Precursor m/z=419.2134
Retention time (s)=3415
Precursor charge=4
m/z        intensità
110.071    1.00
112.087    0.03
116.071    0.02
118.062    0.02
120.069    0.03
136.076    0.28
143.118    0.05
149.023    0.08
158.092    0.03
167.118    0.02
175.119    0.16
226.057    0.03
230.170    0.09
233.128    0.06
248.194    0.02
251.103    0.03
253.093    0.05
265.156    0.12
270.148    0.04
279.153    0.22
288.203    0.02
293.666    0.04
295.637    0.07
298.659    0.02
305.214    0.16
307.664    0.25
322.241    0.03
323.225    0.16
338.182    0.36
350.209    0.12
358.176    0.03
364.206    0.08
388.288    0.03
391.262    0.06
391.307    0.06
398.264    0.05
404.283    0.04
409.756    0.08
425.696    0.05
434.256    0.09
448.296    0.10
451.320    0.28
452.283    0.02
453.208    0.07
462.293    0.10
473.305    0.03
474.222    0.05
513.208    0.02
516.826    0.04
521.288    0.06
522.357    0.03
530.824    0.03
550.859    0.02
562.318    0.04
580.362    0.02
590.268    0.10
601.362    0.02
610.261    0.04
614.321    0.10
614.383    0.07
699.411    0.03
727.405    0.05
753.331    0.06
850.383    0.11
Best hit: (+304.21)-DHGIPPYHDYR (0.99)
PTMs: a TMTpro tag on the N-terminus
Chemical formula: C70[13C]7H109N19[15N]2O21
Matched intensity: 61%
Bond coverage: 9 of 10
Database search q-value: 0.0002
Organism: Homo sapiens
Residues whose order the peaks leave open: D1-H2
Fragment matches:
175.119 y1
338.182 y2
453.208 y3
590.268 y4
295.637 y4²⁺
753.331 y5
850.383 y6
425.696 y6²⁺
474.222 y7²⁺
279.153 b2²⁺
614.321 b3
307.664 b3²⁺
727.405 b4
364.206 b4²⁺
158.092 y1-NH3
270.148 b2-H2O²⁺
298.659 b3-H2O²⁺
699.411 a4
253.093 internal HD
358.176 internal PPY
513.208 internal PYHD
610.261 internal PPYHD
110.071 imm H
112.087 imm R-NH3
136.076 imm Y
305.214 cleaved tag

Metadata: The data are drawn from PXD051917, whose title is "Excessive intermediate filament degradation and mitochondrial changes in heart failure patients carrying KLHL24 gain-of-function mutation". Source organism: Homo sapiens. Proteins were proteolysed with trypsin. Acquisition: HCD on Orbitrap Exploris 480.